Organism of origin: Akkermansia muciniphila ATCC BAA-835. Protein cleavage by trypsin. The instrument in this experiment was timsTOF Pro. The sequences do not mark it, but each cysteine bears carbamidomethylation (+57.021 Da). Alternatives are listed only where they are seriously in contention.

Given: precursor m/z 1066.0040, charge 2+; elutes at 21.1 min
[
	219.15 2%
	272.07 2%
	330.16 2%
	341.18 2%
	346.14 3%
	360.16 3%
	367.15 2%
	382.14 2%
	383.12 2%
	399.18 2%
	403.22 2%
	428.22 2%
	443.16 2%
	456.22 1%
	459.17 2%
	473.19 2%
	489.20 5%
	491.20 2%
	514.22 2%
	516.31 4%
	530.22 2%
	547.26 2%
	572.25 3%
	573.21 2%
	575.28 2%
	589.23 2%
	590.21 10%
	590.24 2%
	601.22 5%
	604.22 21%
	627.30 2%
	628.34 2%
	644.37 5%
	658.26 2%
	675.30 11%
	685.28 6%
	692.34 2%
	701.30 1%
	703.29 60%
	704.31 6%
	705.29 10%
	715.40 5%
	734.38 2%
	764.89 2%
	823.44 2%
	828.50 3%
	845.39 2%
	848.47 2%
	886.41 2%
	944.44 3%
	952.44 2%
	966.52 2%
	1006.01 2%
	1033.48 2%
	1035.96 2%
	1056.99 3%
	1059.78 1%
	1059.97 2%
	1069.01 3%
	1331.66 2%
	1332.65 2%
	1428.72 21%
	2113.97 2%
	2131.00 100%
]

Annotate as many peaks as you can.
y4 403.22; y5 +L 516.31; y6 +Q 644.37; y7 +A 715.40; y8 +L 828.50; y12 1331.66; y13 +P 1428.72; b3 +MID 360.16; b4 +E 489.20; b5 +D 604.22; b6 +V 703.29; b6-H2O 685.28; a6 675.30; precursor-H2O++ 1056.99; precursor 2131.00; int(DEDV) 459.17; int(IDED) 473.19; int(PCEDV) 601.22

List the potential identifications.
MIDEDVPCEDVLAQLNAAK
Assignment confidence: 99%

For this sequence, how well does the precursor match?
Theoretical m/z = 1066.0059, thus error = -1.8 ppm.

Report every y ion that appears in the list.
y4, y5, y6, y7, y8, y12 and y13.

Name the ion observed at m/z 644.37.
m/z 644.37 is y6: the last 6 residues (QLNAAK), charge 1+.